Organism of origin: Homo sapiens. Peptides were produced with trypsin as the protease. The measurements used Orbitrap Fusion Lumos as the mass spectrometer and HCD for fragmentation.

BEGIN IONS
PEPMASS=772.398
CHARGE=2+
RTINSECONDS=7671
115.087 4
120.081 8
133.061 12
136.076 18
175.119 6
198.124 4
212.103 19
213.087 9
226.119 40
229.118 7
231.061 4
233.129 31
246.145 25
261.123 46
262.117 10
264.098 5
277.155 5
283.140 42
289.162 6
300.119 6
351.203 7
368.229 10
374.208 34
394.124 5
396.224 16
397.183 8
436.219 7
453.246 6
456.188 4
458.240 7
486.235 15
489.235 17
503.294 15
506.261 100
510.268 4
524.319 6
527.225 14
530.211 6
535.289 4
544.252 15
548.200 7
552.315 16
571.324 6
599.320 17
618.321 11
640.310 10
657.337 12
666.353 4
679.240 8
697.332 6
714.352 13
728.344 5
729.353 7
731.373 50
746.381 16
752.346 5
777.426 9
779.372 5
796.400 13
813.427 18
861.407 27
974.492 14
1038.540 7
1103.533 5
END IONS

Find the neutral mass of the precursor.
1542.781 Da. Working: subtract the proton mass 1.00728 from the m/z, then multiply by 2.

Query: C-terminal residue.
That is asparagine (N).

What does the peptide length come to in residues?
The peptide is 14 residues long.

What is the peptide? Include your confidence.
  FNPNAIGVPQPYLN (confidence 0.99)

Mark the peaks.
ion	m/z
F immonium	120.081
y1	133.061
Y immonium	136.076
int PQ-28	198.124
int NP	212.103
int PQ	226.119
y2-17	229.118
int PY-28	233.129
y2	246.145
int PY	261.123
b2	262.117
int YL	277.155
int PNA	283.140
int PYL	374.208
int PNAI	396.224
int NPNA	397.183
int PNAIG	453.246
b4-17	456.188
int PQPY	486.235
y4-17	489.235
y4	506.261
b5-17	527.225
b5	544.252
int PNAIGV	552.315
int PQPYL	599.320
b6-17	640.310
b6	657.337
b7-17	697.332
b7	714.352
y6	731.373
b8-17	796.400
b8	813.427
b10	1038.540

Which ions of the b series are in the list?
b2, b5, b6, b7, b8 and b10.

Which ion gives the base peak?
m/z 506.261 is y4: the last 4 residues (PYLN), charge 1+.

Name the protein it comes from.
Cartilage intermediate layer protein 1 (CILP, O75339), residues 842 to 855.

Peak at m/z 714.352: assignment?
m/z 714.352 corresponds to b7, i.e. the first 7 residues (FNPNAIG), charge 1+.